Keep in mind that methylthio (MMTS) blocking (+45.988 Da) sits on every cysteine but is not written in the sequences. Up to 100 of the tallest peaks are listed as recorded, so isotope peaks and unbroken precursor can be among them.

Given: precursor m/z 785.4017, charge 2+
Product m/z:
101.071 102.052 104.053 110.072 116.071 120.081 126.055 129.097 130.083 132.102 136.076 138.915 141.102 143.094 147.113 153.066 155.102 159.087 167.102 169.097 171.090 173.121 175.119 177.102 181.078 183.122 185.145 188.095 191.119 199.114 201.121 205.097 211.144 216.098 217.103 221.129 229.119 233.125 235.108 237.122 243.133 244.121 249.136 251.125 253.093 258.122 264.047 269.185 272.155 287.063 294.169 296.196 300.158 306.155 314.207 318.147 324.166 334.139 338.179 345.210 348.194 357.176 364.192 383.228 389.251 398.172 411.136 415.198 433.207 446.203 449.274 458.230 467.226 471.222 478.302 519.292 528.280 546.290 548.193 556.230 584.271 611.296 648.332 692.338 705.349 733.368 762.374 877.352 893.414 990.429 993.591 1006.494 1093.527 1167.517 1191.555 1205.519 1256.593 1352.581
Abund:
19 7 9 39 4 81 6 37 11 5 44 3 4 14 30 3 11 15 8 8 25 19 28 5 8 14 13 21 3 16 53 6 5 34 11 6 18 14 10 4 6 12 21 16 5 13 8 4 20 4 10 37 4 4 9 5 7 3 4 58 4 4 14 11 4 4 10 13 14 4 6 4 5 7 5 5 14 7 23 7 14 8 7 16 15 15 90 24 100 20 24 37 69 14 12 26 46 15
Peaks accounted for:
175.119,y1
648.332,y6
705.349,y7
762.374,y8
893.414,y9
1006.494,y10
1093.527,y11
1256.593,y12
201.121,b2
314.207,b3
296.196,b3-H2O
546.290,b5-H2O
104.053,Imm-M
136.076,Imm-Y
Interpretation: LSIYSIMGGSTDGLR (99%)
Modifications: none | Formula: C67H112N18O23S | Matched intensity: 34% | Backbone bonds with an ion: 9 of 14 | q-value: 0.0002 | Protein: Protein transport protein Sec31A (SEC31A, A0A8V0XFB2) | Location: 439-453 | Taxon: Gallus gallus | Measured neutral mass: 1568.789 Da

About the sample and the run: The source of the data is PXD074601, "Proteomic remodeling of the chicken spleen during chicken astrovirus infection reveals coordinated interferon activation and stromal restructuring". The analysed material came from Gallus gallus. Recorded for this sample: strain: specific-pathogen-free White Leghorn; material: spleen; time: 4 days post-infection. The protease here was trypsin. What were the spectra measured on? Q Exactive.